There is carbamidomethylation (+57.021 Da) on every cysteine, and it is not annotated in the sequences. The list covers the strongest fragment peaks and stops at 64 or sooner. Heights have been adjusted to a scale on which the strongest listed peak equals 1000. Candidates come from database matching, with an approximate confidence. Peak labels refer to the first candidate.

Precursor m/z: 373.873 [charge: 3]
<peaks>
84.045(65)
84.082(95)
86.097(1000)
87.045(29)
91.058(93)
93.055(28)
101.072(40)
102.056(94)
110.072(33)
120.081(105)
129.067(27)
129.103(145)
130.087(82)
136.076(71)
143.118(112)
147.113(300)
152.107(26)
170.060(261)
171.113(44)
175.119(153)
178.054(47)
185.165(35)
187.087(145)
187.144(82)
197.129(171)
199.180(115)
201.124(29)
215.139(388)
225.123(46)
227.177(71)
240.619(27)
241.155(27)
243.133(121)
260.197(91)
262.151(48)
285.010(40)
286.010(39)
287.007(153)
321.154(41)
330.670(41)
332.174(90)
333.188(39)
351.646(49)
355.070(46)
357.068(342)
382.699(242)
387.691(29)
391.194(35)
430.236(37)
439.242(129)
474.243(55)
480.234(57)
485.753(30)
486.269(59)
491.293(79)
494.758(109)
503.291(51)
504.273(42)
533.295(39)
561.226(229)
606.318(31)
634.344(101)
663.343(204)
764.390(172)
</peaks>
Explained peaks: y_1 +R = 175.12, y_4 +TSK = 491.29, y_5 +D = 606.32, y_6 +G = 663.34, y_6++ = 332.17, y_7 +T = 764.39, y_7++ = 382.70, y_8++ +L = 439.24, b_2 +LE = 243.13, y_8-H2O++ = 430.24, y_9-H2O++ = 494.76, b_2-H2O = 225.12, a_2 = 215.14, imm. E-H2O = 84.05, imm. K-NH3 = 84.08, imm. L/I = 86.10, imm. E = 102.06
Putative IDs:
#1 LELTGDTSKR, probability 0.99
Calculated mass: 1118.5932 Da; Matched intensity: 45%; Bond coverage: 6 of 9; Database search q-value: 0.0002; Organism: Saccharomyces cerevisiae; Order not shown by the fragments: L1-E2, T7-K9

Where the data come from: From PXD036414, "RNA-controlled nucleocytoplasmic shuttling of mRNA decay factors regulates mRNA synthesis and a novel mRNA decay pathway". The sample comes from Saccharomyces cerevisiae. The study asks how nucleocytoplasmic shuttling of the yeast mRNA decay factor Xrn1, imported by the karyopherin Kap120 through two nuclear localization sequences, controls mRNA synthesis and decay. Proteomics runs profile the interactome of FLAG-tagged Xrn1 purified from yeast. The sample: treatment: anti-FLAG pull-down (bait Xrn1-FLAG); extract: SDS-PAGE in-gel tryptic digest. Proteolysis: trypsin. Spectra were recorded on Q Exactive using HCD fragmentation.